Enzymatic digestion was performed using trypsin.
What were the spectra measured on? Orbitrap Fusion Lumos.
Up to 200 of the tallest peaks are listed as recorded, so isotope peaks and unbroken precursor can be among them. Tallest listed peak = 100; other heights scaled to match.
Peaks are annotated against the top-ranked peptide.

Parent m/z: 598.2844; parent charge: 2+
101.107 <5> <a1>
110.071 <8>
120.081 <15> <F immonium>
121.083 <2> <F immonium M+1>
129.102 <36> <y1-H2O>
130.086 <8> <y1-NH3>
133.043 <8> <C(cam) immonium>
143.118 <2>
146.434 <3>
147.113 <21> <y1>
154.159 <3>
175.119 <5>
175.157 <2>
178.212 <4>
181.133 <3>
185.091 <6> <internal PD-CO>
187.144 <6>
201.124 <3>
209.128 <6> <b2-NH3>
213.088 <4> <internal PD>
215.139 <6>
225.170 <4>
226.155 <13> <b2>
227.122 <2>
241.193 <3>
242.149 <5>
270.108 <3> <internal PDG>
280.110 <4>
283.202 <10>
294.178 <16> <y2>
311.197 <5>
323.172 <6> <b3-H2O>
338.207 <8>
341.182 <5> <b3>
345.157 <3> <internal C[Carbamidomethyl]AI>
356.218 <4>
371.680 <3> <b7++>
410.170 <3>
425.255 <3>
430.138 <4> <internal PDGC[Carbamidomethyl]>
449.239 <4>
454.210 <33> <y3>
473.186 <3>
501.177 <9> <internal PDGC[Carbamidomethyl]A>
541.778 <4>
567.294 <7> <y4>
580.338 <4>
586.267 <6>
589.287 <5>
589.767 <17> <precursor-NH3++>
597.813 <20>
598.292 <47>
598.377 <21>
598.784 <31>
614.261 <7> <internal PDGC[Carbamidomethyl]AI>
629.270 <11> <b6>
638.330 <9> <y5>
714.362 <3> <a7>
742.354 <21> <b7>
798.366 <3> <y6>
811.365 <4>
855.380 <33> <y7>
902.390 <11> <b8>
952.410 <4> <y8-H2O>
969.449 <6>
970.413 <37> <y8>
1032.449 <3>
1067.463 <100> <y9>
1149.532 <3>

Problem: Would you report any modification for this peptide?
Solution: The answer is yes: carbamidomethylation on C5 and carbamidomethylation on C8.

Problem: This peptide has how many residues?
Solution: The peptide has 10 residues.

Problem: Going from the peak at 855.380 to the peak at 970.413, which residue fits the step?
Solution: The observed gap, 115.033, agrees with the residue mass of aspartate (D), 115.027.

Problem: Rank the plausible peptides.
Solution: KPDGC[Carbamidomethyl]AIC[Carbamidomethyl]FK
Assignment confidence: 99%

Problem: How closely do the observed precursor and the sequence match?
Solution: Theoretical m/z 598.2836; mass error +1.4 ppm.

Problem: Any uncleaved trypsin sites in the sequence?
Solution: It has none.

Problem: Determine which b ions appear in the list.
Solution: b2, b3, b6, b7 and b8.